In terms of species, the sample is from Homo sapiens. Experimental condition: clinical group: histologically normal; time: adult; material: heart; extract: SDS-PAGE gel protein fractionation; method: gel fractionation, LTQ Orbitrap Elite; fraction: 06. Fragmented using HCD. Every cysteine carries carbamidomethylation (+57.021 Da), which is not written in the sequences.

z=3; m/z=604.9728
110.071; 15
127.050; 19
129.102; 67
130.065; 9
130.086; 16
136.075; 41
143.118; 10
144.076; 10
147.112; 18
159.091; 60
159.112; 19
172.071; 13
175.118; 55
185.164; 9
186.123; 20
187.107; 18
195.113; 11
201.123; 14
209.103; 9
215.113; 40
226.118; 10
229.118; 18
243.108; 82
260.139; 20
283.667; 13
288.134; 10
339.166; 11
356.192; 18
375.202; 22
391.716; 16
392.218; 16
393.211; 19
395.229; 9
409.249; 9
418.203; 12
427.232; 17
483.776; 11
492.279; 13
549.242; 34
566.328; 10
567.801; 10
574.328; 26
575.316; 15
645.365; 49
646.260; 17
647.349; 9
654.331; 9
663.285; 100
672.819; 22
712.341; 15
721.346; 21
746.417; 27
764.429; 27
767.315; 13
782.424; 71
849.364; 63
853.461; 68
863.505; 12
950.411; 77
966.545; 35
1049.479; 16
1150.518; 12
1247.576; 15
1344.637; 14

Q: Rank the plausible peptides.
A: {"VSGKPPPTVTWNMNER": 0.99}

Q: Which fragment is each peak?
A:
663.285  y5
950.411  y7
849.364  y6
159.091  imm(W)
175.118  y1
645.365  b7-H2O
549.242  y4
746.417  b8-H2O
764.429  b8
672.819  y11^2+
721.346  y12^2+
260.139  int. TW-CO
186.123  int. GK
393.211  int. PPPT
159.112  a2
187.107  b2
646.260  y5-NH3
1049.479  y8
1247.576  y10
712.341  y12-H2O^2+
201.123  int. TV
1344.637  y11
283.667  b6^2+
492.279  int. PPPTV
418.203  y3
1150.518  y9
195.113  int. PP
288.134  int. TW
566.328  b6
226.118  b3-H2O
395.229  int. PPTV

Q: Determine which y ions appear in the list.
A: y1, y3, y4, y5, y6, y7, y8, y9, y10, y11 and y12.

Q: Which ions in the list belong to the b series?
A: b2, b6 and b8.

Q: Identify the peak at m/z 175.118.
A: m/z 175.118: y1, the last residue (R), charge 1+.

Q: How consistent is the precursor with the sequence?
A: The calculated value is m/z 604.9736, and the resulting error is -1.3 ppm.